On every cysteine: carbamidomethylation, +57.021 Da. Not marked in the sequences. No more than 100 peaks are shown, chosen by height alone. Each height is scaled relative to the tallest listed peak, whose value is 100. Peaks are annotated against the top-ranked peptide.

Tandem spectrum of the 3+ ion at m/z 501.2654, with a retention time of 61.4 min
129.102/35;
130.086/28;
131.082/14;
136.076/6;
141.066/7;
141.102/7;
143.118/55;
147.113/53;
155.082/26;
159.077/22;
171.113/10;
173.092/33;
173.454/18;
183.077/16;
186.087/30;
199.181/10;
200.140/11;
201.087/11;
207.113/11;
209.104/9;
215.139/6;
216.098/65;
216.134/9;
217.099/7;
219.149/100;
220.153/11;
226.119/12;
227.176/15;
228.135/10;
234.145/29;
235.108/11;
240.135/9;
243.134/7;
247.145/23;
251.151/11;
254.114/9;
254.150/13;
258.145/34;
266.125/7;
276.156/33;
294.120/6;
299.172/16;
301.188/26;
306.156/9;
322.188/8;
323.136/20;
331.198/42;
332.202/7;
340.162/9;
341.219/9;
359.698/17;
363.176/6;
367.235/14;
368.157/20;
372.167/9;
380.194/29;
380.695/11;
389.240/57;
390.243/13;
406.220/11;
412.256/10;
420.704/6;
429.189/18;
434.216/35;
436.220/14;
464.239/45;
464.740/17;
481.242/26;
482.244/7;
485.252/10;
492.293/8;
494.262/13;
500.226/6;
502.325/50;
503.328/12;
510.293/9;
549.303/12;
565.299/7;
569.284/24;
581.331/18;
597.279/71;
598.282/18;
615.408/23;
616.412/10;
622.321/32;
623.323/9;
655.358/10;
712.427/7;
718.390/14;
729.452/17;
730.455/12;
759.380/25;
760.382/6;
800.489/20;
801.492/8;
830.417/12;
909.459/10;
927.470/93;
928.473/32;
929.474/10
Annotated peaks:
mz,ion
147.113,y1 +K
234.145,y2 +S
331.198,y3 +P
494.262,y4 +Y
565.299,y5 +A
622.321,y6 +G
759.380,y7 +H
380.194,y7^2
830.417,y8 +A
927.470,y9 +P
464.239,y9^2
247.145,b2 +VF
129.102,y1-H2O
130.086,y1-NH3
216.134,y2-H2O
909.459,y9-H2O
219.149,a2
216.098,internal-SAG
266.125,internal-AHG
306.156,internal-PAH
363.176,internal-PAHG
429.189,internal-HGAY
434.216,internal-PAHGA
597.279,internal-PAHGAY
136.076,imm(Y)
220.153,a2+i
332.202,y3+i
380.695,y7^2+i
464.740,y9^2+i
598.282,internal-PAHGAY+i
623.323,y6+i
760.382,y7+i
928.473,y9+i
929.474,y9+2i
Ranked matches:
  VFSAGIPAHGAYPSK, 99%
PTMs: none
Monoisotopic mass: 1500.7725 Da
Error: +1.2 ppm
Share of listed intensity explained: 47%
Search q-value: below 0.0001
Source protein: Putative dipeptidase (pepD2, D5RFX7)
Protein positions: 245-259
Observed mass: 1500.774 Da
Another precursor seems to contribute: EAANIILEK (2+), giving b2 201.087, y2 276.156, y3 389.240, y4 502.325, y5 615.408, y6 729.452, y7 800.489

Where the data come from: Sample organism: Fusobacterium nucleatum subsp. nucleatum ATCC 23726. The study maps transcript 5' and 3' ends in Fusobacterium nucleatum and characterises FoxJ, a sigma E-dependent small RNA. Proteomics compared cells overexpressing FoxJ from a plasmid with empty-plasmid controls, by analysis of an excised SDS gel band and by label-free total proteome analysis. The digesting enzyme was trypsin. Fragmentation was carried out by HCD, with Orbitrap Fusion as the instrument.